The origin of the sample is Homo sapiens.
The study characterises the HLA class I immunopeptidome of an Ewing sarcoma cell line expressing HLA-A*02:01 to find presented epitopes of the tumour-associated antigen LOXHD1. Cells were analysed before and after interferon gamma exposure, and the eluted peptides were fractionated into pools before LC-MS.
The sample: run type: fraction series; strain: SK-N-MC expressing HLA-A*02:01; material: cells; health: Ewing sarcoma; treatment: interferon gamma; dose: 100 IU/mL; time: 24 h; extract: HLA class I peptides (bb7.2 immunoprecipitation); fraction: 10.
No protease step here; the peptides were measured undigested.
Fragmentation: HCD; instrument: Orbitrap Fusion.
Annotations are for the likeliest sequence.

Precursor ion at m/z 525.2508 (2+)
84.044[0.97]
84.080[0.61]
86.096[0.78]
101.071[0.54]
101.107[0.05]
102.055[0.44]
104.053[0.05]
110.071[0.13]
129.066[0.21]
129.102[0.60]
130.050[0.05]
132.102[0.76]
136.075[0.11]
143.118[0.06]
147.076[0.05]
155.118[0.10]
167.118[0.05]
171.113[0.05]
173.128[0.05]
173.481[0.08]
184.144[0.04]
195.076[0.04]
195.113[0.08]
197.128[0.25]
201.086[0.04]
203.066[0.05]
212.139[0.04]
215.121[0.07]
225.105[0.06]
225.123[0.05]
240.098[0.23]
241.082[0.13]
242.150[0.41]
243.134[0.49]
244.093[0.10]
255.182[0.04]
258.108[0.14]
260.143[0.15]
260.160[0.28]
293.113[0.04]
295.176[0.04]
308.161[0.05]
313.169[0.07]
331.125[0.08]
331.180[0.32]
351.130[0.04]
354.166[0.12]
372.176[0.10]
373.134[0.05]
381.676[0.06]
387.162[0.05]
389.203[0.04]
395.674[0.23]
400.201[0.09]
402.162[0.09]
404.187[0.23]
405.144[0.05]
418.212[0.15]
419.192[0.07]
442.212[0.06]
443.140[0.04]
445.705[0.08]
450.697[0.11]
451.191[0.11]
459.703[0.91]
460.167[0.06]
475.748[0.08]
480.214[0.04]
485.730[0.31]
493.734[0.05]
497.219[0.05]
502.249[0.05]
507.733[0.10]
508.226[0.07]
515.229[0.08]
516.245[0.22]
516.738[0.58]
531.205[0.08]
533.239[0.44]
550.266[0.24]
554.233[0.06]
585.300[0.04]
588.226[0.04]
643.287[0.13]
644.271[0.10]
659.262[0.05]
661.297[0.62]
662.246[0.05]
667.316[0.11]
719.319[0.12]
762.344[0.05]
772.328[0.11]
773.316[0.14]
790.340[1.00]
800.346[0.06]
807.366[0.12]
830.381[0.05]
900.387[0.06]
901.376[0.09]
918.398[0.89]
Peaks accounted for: 132.102 [y1 +L], 260.160 [y2 +Q], 389.203 [y3 +E], 719.319 [y6 +SDQ], 260.143 [b2 +KM], 331.180 [b3 +A], 418.212 [b4 +S], 533.239 [b5 +D], 661.297 [b6 +Q], 790.340 [b7 +E], 395.674 [b7++], 918.398 [b8 +Q], 459.703 [b8++], 242.150 [y2-H2O], 243.134 [y2-NH3], 372.176 [y3-NH3], 313.169 [b3-H2O], 400.201 [b4-H2O], 515.229 [b5-H2O], 643.287 [b6-H2O], 644.271 [b6-NH3], 772.328 [b7-H2O], 773.316 [b7-NH3], 387.162 [b7-NH3++], 900.387 [b8-H2O], 901.376 [b8-NH3], 450.697 [b8-H2O++], 451.191 [b8-NH3++], 101.107 [a1], 762.344 [a7], 516.245 [precursor-H2O++], 516.738 [precursor-NH3++], 203.066 [int(SD)], 240.098 [int(QE-H2O)], 244.093 [int(DQ)], 258.108 [int(QE)], 331.125 [int(SDQ)], 373.134 [int(DQE)], 402.162 [int(ASDQ)], 405.144 [int(MASD)], 460.167 [int(SDQE)], 84.044 [imm(E-H2O)], 84.080 [imm(K-NH3)], 86.096 [imm(L/I)], 101.071 [imm(Q)], 102.055 [imm(E)], 104.053 [imm(M)]
Suggested sequence: KMASDQEQL (confidence 99%)
PTMs: none; Molecular formula: C42H72N12O17S; Theoretical neutral mass: 1048.4859 Da; Mass error: +1.1 ppm; Intensity explained: 73%; Bonds covered: 7 of 8; Source protein: Trinucleotide repeat-containing gene 18 protein (TNRC18, O15417); Position in protein: 1618-1626; Taxon: Homo sapiens